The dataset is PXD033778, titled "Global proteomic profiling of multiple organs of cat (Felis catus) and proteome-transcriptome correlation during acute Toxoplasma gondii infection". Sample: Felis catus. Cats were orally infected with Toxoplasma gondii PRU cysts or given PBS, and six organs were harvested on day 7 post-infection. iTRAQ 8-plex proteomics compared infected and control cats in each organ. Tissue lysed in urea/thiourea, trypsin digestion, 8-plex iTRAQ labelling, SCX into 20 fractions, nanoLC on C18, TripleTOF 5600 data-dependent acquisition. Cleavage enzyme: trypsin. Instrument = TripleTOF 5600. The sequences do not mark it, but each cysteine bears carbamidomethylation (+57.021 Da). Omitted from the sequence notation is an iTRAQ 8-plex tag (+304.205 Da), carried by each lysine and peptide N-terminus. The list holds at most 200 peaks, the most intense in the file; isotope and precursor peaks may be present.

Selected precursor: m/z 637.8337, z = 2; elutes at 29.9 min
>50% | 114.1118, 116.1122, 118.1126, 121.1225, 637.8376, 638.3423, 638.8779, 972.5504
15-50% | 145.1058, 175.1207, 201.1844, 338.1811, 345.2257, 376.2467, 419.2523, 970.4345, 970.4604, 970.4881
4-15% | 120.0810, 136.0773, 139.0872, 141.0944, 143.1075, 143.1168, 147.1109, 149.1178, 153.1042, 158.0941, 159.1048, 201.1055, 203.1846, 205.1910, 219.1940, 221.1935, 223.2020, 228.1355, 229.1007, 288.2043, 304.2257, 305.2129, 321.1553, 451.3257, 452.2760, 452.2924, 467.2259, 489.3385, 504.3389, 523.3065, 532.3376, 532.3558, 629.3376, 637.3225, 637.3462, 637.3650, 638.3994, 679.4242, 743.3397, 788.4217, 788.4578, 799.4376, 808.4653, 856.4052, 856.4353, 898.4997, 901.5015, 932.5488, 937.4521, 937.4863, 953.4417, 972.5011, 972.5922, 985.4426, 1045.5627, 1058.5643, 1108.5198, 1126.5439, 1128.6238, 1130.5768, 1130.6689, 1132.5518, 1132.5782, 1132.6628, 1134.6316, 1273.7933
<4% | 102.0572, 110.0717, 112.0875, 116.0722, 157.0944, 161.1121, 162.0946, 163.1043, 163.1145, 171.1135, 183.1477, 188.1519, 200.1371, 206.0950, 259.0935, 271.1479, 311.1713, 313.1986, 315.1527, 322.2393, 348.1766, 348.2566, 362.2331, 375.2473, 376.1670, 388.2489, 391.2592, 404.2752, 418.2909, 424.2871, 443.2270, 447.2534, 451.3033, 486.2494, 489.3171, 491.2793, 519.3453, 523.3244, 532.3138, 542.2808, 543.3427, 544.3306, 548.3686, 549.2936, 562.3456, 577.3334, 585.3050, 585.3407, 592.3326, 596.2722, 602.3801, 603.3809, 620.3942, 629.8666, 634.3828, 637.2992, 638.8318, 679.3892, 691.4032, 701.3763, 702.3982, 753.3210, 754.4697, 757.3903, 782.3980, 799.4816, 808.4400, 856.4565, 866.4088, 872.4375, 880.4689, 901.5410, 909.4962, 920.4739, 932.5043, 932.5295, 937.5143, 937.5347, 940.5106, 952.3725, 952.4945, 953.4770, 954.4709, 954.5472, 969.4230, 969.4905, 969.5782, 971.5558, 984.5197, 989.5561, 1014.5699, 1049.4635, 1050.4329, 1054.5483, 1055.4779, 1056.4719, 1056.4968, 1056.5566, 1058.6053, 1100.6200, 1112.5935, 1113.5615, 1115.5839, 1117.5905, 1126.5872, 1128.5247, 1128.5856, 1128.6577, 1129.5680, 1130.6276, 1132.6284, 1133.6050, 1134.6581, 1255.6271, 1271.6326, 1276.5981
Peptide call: NLFEEYR
Chance of being right: 0.99
Runners-up: n/a
Formula: C51[13C]7H87N14[15N]O17
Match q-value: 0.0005
Protein: CCR4-NOT transcription complex subunit 1 (CNOT1, A0ABI7VZ54)
Location: 894-900
Precursor neutral mass: 1273.653 Da
Marked peaks:
112.0875,immonium R-17
114.1118,reporter
116.1122,reporter
118.1126,reporter
121.1225,reporter
136.0773,immonium Y
158.0941,y1-17
175.1207,y1
305.2129,whole tag
321.1553,y2-17
338.1811,y2
391.2592,a1
419.2523,b1
467.2259,y3
504.3389,a2
532.3376,b2
596.2722,y4
637.8376,p^2+
743.3397,y5
808.4653,b4
856.4052,y6
909.4962,a5
920.4739,b5-17
937.4863,b5